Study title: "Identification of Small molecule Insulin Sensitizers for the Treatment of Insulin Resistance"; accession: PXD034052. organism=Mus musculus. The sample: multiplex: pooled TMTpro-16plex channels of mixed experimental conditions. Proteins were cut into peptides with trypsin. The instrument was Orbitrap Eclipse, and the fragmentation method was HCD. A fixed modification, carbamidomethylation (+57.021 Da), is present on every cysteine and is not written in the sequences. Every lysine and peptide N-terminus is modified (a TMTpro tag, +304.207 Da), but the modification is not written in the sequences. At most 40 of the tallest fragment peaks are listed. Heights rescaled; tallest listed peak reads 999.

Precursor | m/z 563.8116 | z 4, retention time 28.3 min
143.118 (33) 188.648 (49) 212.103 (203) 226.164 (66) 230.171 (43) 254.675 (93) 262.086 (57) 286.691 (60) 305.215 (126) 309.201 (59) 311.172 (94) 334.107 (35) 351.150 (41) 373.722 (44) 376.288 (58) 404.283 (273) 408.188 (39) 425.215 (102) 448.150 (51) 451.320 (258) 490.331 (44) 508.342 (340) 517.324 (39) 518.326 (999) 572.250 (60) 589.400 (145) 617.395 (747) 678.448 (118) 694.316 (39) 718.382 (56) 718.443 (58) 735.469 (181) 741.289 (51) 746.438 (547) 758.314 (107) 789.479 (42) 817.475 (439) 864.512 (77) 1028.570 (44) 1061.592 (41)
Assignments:
y1: 451.320
y1^2: 226.164
y2: 508.342
y2^2: 254.675
y4: 678.448
y5: 735.469
y6: 864.512
y11^2: 718.382
b1: 404.283
b2: 518.326
b3: 617.395
b4: 746.438
b5: 817.475
b7: 1028.570
y5-17: 718.443
y8-64: 1061.592
a1: 376.288
a2: 490.331
a3: 589.400
a5: 789.479
internal-PN: 212.103
internal-NM[Oxidation]: 262.086
internal-PNV: 311.172
internal-M[Oxidation]EG: 334.107
internal-PNVN: 425.215
internal-NM[Oxidation]EG: 448.150
internal-PNVNM[Oxidation]: 572.250
intact tag: 305.215
Candidate: VNVEAPNVNM[Oxidation]EGLGGK 0.99
Modified residues: oxidation on M10
Elemental formula: C84[13C]14H164N22[15N]4O31S
Monoisotopic mass: 2251.2128 Da
Precursor error: +2.0 ppm
Backbone bonds with an ion: 11 of 15
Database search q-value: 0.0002
Protein's organism: Mus musculus
Neutral mass: 2251.217 Da
Residues the ladder does not order: P6-N7, V8-M10, L13-G14